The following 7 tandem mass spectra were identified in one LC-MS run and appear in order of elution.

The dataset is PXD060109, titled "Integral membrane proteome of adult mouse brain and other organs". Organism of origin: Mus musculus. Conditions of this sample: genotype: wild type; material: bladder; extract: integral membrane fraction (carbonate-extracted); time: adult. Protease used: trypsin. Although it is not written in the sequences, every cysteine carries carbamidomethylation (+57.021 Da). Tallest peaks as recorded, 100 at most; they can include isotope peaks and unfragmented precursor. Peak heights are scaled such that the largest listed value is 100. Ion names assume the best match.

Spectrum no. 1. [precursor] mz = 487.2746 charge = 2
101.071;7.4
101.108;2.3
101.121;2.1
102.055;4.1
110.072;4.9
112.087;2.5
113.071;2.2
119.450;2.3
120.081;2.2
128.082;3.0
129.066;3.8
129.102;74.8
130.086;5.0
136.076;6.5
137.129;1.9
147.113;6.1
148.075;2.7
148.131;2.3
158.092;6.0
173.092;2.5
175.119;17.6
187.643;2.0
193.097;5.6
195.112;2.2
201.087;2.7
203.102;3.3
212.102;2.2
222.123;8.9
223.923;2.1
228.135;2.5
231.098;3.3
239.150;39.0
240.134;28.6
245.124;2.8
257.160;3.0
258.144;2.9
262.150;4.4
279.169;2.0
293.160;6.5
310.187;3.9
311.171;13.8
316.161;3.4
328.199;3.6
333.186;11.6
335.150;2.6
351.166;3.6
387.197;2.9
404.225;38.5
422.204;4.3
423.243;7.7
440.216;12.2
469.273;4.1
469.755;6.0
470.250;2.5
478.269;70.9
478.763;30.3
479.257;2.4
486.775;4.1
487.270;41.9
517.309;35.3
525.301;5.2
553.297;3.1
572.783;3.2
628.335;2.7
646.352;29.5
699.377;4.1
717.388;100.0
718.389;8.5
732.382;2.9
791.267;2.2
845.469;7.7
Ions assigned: a1+ 101.07 | imm(K) 101.11 | imm(E) 102.06 | imm(R-NH3) 112.09 | y1-NH3+ 158.09 | internal-AE-CO 173.09 | y1+ 175.12 | internal-AE 201.09 | b2-H2O+ 239.15 | b2-NH3+ 240.13 | y2-NH3+ 245.12 | b2+ 257.16 | y2+ 262.15 | b3-H2O+ 310.19 | b3-NH3+ 311.17 | y3-NH3+ 316.16 | b3+ 328.20 | y3+ 333.19 | y4-NH3+ 387.20 | y4+ 404.23 | y8++ 423.24 | b4-NH3+ 440.22 | p-H2O++ 478.27 | p-NH3++ 478.76 | y5+ 517.31 | b5-NH3+ 553.30 | y6-H2O+ 628.34 | y6+ 646.35 | y7-H2O+ 699.38 | y7+ 717.39 | y7+ iso1 718.39
Sequence: QKAEIAASR [99%]

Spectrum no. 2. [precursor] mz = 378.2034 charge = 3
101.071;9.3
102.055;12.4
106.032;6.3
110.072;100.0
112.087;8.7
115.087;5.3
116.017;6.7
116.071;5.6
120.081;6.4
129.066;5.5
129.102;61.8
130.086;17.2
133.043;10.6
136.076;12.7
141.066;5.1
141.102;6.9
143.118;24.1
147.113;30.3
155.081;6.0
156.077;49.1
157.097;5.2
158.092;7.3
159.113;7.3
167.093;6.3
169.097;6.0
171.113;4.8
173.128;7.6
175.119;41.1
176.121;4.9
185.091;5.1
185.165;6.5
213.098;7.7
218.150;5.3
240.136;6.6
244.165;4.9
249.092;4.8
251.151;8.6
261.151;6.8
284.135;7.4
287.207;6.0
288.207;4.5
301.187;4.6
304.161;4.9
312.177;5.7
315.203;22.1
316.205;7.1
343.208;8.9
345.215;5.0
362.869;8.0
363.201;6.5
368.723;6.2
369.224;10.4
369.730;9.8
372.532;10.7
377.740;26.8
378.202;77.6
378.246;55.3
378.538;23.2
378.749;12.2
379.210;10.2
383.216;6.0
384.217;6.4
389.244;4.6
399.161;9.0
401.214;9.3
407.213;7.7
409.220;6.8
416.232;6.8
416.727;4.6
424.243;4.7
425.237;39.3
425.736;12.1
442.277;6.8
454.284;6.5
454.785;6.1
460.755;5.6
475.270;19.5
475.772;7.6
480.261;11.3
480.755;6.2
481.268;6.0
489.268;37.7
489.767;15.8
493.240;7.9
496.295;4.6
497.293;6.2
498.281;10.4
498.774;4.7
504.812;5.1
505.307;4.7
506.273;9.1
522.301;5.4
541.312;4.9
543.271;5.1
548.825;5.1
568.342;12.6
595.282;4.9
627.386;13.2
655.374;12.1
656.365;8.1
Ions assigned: a1+ 101.07 | imm(H) 110.07 | imm(R-NH3) 112.09 | y1+ 156.08 | y2+ 213.10 | b4-NH3++ 261.15 | y3+ 284.14 | p-NH3+++ 372.53 | p+++ 378.20 | p+++ iso1 378.54 | y4+ 399.16 | b7-H2O++ 416.23 | b7-NH3++ 416.73 | b3-NH3+ 424.24 | b7++ 425.24 | b7++ iso1 425.74 | b8++ 460.76 | b9-H2O++ 480.26 | b9-NH3++ 480.76 | b9++ 489.27 | b9++ iso1 489.77 | y6+ 595.28
Sequence: QRRPPVDAGH [99%]

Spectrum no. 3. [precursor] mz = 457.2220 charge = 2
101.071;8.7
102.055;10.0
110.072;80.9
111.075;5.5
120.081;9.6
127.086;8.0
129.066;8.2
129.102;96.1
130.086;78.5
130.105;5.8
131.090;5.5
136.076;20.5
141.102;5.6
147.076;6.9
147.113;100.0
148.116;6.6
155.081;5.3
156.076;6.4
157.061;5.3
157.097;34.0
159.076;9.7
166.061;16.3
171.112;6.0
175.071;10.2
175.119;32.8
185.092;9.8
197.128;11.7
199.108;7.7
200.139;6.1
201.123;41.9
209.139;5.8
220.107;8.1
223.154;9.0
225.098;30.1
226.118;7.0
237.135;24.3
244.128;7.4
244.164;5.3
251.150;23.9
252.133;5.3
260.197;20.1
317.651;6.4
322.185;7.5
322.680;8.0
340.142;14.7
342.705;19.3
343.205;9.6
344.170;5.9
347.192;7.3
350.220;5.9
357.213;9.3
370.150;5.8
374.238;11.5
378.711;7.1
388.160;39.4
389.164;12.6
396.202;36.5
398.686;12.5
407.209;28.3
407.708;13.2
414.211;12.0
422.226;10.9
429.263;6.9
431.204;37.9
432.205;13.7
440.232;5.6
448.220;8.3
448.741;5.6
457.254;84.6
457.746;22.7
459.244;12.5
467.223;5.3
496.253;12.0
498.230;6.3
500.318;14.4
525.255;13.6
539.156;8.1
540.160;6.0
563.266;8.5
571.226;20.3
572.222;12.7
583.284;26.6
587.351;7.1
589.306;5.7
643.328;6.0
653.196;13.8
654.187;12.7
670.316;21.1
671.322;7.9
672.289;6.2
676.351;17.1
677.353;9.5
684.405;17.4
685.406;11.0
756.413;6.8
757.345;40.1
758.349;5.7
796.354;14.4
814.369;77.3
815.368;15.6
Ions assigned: imm(F) 120.08 | a2+ 129.10 | a2+ iso1 130.11 | b2+ 157.10 | y1+ 175.12 | b3-H2O+ 226.12 | b3+ 244.13 | y2+ 322.19 | y8-H2O++ 398.69 | p-H2O++ 448.22 | y4+ 496.25 | y5+ 583.28 | y6+ 670.32 | y6+ iso1 671.32 | y7+ 757.35 | y7+ iso1 758.35 | y8-H2O+ 796.35 | y8+ 814.37 | y8+ iso1 815.37
Sequence: VGSSSSSFR [99%]

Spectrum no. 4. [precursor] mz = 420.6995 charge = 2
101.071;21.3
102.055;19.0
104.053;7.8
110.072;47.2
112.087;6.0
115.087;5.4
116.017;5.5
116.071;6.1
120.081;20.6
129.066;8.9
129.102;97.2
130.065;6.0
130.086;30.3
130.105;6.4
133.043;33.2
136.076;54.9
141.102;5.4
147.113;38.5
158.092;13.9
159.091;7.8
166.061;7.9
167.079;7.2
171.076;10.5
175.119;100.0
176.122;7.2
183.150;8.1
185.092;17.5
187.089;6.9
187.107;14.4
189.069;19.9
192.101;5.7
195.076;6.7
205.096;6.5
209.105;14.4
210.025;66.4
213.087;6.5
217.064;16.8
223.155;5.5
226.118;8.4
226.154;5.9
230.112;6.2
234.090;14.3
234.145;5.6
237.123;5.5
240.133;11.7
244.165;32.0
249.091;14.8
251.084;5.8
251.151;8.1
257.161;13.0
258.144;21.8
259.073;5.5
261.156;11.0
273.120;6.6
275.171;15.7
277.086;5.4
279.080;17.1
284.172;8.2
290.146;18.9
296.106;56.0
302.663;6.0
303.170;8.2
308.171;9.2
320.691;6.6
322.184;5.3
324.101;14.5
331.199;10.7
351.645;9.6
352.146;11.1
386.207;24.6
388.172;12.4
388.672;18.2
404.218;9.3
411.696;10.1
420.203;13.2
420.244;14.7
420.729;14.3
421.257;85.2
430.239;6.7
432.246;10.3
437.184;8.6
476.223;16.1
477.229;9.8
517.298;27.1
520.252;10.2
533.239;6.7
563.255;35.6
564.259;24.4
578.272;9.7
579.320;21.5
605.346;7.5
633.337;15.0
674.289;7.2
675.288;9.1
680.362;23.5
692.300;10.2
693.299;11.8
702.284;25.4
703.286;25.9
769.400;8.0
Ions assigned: imm(F) 120.08 | y1-H2O+ 129.10 | y1-NH3+ 130.09 | y1-H2O+ iso1 130.11 | a1+ 133.04 | y1+ 147.11 | y2-H2O+ 226.15 | a2+ 234.09 | y2+ 244.17 | y3+ 331.20 | p-H2O++ 411.70 | y4+ 432.25 | y5+ 579.32 | y6+ 680.36
Sequence: CTFTSPK [99%]

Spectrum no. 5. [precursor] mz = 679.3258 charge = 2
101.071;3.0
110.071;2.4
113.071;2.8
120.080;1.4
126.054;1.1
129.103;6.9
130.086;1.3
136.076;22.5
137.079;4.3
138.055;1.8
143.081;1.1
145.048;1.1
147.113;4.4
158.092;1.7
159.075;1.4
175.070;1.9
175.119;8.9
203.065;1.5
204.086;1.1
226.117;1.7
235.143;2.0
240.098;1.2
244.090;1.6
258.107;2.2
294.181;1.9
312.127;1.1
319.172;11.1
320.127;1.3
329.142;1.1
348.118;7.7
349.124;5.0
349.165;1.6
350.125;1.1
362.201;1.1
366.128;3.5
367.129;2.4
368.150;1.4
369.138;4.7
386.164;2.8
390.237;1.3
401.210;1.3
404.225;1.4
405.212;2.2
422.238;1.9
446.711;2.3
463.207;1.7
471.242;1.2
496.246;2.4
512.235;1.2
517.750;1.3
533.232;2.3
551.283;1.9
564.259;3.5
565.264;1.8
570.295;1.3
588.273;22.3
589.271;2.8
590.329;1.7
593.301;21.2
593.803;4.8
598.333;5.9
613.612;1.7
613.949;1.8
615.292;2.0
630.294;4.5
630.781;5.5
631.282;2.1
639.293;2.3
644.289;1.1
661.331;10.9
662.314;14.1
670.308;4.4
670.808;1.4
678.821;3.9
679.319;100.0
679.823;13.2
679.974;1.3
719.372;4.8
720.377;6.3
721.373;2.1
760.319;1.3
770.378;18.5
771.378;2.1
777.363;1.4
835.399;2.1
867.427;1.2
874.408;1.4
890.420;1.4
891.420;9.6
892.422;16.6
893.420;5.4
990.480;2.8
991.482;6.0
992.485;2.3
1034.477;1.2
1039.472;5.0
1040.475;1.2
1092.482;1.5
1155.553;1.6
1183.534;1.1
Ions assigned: y1-NH3+ 158.09 | y1+ 175.12 | y3+ 319.17 | b4+ 329.14 | y6+ 588.27 | y6+ iso1 589.27 | y12++ 593.30 | y12++ iso1 593.80 | b6+ 598.33 | p-H2O++ 670.31 | p-H2O++ iso1 670.81 | y8+ 760.32 | b8+ 770.38 | b8+ iso1 771.38 | b9+ 867.43 | b11+ 1039.47 | b11+ iso1 1040.48 | b13+ 1183.53
Sequence: GDVGIRGDPGDSGR [99%]

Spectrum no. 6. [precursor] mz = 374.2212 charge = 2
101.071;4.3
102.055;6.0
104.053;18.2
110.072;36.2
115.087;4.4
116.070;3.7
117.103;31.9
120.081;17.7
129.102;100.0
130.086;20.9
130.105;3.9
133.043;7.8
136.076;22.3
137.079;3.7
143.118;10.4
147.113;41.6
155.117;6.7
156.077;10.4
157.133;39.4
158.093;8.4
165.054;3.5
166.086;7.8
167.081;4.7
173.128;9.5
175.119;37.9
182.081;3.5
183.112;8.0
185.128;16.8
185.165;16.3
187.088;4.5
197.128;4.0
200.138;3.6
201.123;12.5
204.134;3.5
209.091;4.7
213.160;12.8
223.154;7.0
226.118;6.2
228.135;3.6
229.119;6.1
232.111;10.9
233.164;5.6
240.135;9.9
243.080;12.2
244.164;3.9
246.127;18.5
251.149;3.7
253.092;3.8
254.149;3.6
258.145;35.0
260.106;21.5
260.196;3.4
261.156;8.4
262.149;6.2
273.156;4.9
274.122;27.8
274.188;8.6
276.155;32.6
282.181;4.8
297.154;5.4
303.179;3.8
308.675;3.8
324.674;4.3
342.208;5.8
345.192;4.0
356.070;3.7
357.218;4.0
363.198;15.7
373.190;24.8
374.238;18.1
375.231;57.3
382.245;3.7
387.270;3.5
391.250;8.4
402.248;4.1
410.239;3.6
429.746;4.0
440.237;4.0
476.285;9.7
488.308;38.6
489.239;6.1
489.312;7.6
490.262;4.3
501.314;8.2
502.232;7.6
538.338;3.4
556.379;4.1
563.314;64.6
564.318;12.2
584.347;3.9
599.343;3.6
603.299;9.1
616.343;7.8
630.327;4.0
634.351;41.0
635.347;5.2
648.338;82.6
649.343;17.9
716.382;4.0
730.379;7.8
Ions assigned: a2+ 157.13 | y1-NH3+ 158.09 | y1+ 175.12 | b2+ 185.13 | a3+ 244.16 | b3-H2O+ 254.15 | y2+ 262.15 | y5-H2O++ 273.16 | y6-H2O++ 308.68 | y3+ 363.20 | y4+ 476.29 | y5+ 563.31 | y5+ iso1 564.32 | y6-H2O+ 616.34 | y6+ 634.35
Sequence: LASLTSR [99%]

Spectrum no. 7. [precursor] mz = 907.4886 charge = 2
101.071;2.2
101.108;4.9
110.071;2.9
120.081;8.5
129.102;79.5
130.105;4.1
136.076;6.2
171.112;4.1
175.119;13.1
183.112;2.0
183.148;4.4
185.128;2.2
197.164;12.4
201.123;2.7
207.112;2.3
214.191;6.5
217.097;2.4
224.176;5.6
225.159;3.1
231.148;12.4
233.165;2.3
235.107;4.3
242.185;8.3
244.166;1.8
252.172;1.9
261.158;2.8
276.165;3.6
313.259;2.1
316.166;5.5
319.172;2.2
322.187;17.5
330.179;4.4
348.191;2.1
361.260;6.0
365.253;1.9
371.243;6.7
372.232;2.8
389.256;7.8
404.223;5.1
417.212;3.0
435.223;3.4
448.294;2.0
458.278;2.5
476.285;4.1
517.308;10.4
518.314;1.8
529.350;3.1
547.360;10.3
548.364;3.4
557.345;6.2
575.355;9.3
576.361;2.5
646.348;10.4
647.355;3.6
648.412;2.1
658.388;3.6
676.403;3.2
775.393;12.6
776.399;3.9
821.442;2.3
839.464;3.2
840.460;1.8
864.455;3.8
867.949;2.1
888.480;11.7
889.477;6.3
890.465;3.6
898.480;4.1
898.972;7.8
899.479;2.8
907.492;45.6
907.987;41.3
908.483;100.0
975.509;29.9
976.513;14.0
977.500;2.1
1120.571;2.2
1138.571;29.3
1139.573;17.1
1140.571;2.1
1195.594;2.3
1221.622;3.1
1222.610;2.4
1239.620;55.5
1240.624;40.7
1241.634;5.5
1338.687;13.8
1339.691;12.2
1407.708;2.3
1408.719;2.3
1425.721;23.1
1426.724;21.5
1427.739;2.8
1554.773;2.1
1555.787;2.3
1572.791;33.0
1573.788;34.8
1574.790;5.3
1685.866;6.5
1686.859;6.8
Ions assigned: imm(Q) 101.07 | a1+ 101.11 | imm(F) 120.08 | imm(Y) 136.08 | y1+ 175.12 | internal-VT-H2O 183.11 | internal-VT 201.12 | internal-FS-CO 207.11 | a2+ 214.19 | internal-FS-H2O 217.10 | b2-H2O+ 224.18 | b2-NH3+ 225.16 | internal-IF-CO 233.17 | internal-FS 235.11 | b2+ 242.19 | internal-IF 261.16 | y2+ 276.17 | internal-IFS-H2O 330.18 | internal-IFS 348.19 | a3+ 361.26 | b3-H2O+ 371.24 | b3-NH3+ 372.23 | b3+ 389.26 | y3+ 404.22 | internal-FSVT 435.22 | a4+ 448.29 | b4-H2O+ 458.28 | b4+ 476.29 | y4+ 517.31 | y4+ iso1 518.31 | a5+ 547.36 | a5+ iso1 548.36 | b5-H2O+ 557.35 | b5+ 575.36 | b5+ iso1 576.36 | y5+ 646.35 | y5+ iso1 647.36 | b6-H2O+ 658.39 | b6+ 676.40 | y6+ 775.39 | y6+ iso1 776.40 | b7+ 839.46 | b7+ iso1 840.46 | y7+ 888.48 | y7+ iso1 889.48 | p-H2O++ 898.48 | p-NH3++ 898.97 | p-NH3++ iso1 899.48 | p++ 907.49 | p++ iso1 907.99 | y8+ 975.51 | y8+ iso1 976.51 | y9-H2O+ 1120.57 | y9+ 1138.57 | y9+ iso1 1139.57 | y9+ iso2 1140.57 | y10-H2O+ 1221.62 | y10+ 1239.62 | y10+ iso1 1240.62 | y10+ iso2 1241.63 | y11+ 1338.69 | y11+ iso1 1339.69 | y12-H2O+ 1407.71 | y12-H2O+ iso1 1408.72 | y12+ 1425.72 | y12+ iso1 1426.72 | y12+ iso2 1427.74 | y13-H2O+ 1554.77 | y13-H2O+ iso1 1555.79 | y13+ 1572.79 | y13+ iso1 1573.79 | y13+ iso2 1574.79 | y14+ 1685.87 | y14+ iso1 1686.86
Sequence: KIFSVTYSLEELQTR [99%]